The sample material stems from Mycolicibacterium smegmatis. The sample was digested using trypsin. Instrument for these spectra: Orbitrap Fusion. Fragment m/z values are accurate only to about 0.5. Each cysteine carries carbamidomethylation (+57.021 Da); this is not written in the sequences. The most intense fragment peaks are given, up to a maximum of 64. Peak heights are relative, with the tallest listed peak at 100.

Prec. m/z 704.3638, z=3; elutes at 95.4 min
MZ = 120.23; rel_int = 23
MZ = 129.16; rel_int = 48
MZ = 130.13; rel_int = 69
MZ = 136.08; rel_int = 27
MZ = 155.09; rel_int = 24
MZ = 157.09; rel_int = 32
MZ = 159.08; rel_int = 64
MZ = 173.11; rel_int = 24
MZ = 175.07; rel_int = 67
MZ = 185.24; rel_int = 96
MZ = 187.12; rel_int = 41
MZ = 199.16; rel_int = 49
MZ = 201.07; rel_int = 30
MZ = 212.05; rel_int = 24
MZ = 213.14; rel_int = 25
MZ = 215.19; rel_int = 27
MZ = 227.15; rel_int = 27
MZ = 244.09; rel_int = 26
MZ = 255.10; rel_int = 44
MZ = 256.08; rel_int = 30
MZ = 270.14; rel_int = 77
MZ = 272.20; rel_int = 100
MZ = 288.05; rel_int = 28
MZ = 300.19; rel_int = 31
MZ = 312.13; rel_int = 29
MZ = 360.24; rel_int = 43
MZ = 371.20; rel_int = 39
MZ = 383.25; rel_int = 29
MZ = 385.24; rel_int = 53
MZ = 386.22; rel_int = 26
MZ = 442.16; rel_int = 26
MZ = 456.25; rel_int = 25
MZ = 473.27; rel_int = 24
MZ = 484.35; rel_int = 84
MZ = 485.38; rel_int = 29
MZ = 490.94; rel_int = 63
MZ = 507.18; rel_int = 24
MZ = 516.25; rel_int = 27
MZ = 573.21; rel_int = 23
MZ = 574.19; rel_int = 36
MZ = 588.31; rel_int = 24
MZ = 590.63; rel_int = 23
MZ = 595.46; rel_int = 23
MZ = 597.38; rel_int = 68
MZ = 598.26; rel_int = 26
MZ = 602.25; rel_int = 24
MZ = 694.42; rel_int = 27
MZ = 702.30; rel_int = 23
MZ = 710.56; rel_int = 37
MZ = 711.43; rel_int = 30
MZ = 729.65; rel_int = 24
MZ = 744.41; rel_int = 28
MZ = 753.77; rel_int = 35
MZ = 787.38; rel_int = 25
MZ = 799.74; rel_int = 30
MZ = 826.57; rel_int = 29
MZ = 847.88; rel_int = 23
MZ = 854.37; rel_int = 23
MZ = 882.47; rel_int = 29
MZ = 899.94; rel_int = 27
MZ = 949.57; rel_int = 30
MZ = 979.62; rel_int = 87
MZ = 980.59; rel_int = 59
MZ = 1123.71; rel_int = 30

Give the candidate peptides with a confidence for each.
* LANSEASWEGSPGDLLVIPR, probability 99%

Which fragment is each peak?
175.07 y1 +R; 272.20 y2 +P; 385.24 y3 +I; 484.35 y4 +V; 597.38 y5 +L; 710.56 y6 +L; 882.47 y8 +GD; 979.62 y9 +P; 1123.71 y11 +GS; 185.24 b2 +LA; 157.09 y1-H2O or a2; 159.08 imm(W); 485.38 y4 iso1; 598.26 y5 iso1; 980.59 y9 iso1

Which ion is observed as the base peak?
At m/z 272.20: y2, corresponding to the last 2 residues (PR), charge 1+.

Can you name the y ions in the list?
y1, y2, y3, y4, y5, y6, y8, y9 and y11.

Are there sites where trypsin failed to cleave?
None present.